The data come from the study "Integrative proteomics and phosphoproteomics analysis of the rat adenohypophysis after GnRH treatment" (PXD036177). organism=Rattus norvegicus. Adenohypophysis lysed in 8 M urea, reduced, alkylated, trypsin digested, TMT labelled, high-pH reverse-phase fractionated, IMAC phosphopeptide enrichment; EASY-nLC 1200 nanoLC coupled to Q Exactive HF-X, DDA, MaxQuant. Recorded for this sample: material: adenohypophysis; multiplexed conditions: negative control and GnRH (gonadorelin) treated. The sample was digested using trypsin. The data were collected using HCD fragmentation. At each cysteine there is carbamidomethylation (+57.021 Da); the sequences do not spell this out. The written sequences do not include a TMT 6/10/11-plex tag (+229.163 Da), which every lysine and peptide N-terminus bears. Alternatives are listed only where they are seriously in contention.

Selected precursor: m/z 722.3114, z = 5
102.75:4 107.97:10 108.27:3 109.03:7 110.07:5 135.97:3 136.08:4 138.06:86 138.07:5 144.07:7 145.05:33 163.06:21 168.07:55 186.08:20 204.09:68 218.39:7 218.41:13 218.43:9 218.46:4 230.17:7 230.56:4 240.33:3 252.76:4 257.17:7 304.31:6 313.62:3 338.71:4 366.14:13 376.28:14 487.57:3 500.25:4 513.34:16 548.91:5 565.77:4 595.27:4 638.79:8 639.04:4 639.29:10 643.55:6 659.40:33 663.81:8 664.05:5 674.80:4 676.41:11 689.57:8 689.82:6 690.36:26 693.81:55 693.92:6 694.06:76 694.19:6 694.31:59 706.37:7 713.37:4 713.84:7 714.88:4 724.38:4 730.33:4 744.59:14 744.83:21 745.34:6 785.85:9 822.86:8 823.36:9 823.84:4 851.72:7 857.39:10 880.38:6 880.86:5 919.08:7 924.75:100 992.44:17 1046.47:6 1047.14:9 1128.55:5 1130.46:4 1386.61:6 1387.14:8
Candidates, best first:
1. VEN[+1038.3751]HTDCHCSTCYYHK, probability 90%
Modified residues: an N-glycan of composition HexNAc2Hex3Fuc1 on N3; Molecular formula: C142[13C]8H229N31[15N]2O63S3; Mass error: +2.9 ppm; Explained intensity: 62%; Precursor neutral mass: 3606.521 Da
Assignments:
- 376.28: y1+ +K
- 513.34: y2+ +H
- 257.17: y2++
- 676.41: y3+ +Y
- 338.71: y3++
- 500.25: y5++ +CY
- 822.86: y10++
- 548.91: y10+++
- 880.38: y11++ +D
- 138.06: ox HexNAc fragment
- 144.07: ox HexNAc fragment
- 168.07: ox HexNAc-2H2O
- 186.08: ox HexNAc-H2O
- 204.09: ox HexNAc
- 366.14: ox HexHexNAc
- 693.81: Y1++++
- 730.33: Y1+Fuc++++
- 744.59: Y2++++
- 924.75: Y1+++
- 992.44: Y2+++
- 1046.47: Y3+++
- 110.07: imm. H
- 136.08: imm. Y
- 230.17: intact tag
- 694.06: Y1++++ 13C
- 694.31: Y1++++ 13C2
- 823.36: y10++ 13C